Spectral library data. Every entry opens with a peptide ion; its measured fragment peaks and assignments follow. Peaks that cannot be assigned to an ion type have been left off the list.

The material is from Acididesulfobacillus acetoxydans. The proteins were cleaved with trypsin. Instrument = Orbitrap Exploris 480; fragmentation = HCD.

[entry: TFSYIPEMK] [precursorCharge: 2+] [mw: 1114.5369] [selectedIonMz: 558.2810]
(102.06,9) immonium E
(104.05,8) immonium M
(120.08,51) immonium F
(129.10,51) y1-H2O
(130.09,9) y1-NH3
(136.08,12) immonium Y
(147.11,16) y1
(221.13,100) a2
(249.13,19) b2
(278.15,18) y2
(504.25,75) y4
(617.34,9) y5
(867.43,43) y7
Assignment confidence: high, 99%

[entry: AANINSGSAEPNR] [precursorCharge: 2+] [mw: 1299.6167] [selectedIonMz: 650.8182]
(115.09,7) a2
(143.08,13) b2
(175.12,3) y1
(186.09,5) internal AN
(200.14,18) internal NI-CO
(212.10,2) internal PN
(228.14,8) internal NI
(229.13,2) a3
(257.13,51) b3
(299.17,1) internal ANI
(342.22,14) a4
(369.19,5) y3-NH3
(370.21,10) b4
(386.22,33) y3
(467.23,3) b5-NH3
(484.26,3) b5
(515.26,8) y4
(554.26,2) b6-NH3
(571.27,3) y11-NH3^2
(586.30,10) y5
(641.82,1) precursor-H2O^2
(642.31,2) precursor-NH3^2
(642.81,2) precursor-NH3^2+i
(673.33,11) y6
(730.35,37) y7
(799.37,3) y8-H2O
(800.37,1) y8-NH3
(817.38,49) y8
(913.42,6) y9-H2O
(914.40,18) y9-NH3
(931.43,100) y9
(1044.51,17) y10
(1141.53,2) y11-NH3
(1158.56,5) y11
Assignment confidence: high, 99%

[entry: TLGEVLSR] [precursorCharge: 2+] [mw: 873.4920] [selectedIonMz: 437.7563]
(102.06,2) immonium E
(112.09,2) immonium R-NH3
(143.12,10) internal LG-CO
(157.11,3) y1-H2O
(171.11,3) internal LG
(175.12,15) y1
(187.15,76) a2
(197.13,2) b2-H2O
(215.14,13) b2
(262.15,2) y2
(272.16,2) b3
(375.24,6) y3
(428.75,3) precursor-H2O^2
(474.31,10) y4
(603.35,7) y5
(642.36,2) y6-H2O
(660.37,100) y6
(773.45,4) y7
Assignment confidence: high, 99%

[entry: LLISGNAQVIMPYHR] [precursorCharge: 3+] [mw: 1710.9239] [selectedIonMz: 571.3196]
(104.05,18) immonium M
(110.07,49) immonium H
(136.08,65) immonium Y
(175.12,40) y1
(199.18,100) a2
(227.18,43) b2
(330.14,12) internal SGNA
(522.28,19) y8^2
(554.29,12) y4-H2O
(557.80,42) y9^2
(703.34,58) y5
(743.40,19) y13^2
(816.43,56) y6
(915.49,44) y7
(1043.55,31) y8
Assignment confidence: high, 99%

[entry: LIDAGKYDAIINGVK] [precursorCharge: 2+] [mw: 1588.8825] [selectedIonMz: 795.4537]
(129.10,100) y1-H2O
(130.09,29) y1-NH3
(136.08,63) immonium Y
(147.11,52) y1
(199.18,69) a2
(227.18,32) b2
(342.21,51) b3
(417.25,27) y4
(530.33,29) y5
(624.86,20) y12^2
(673.37,20) y13-H2O^2
(682.37,53) y13^2
(682.87,58) y13^2+i
(714.46,21) y7
(738.91,23) y14^2
(786.94,47) precursor-NH3^2
(829.49,34) y8
(992.55,70) y9
(1060.57,22) b10
(1061.56,25) b10+i
(1177.67,38) y11
(1363.75,29) y13
(1364.74,33) y13+i
Assignment confidence: high, 99%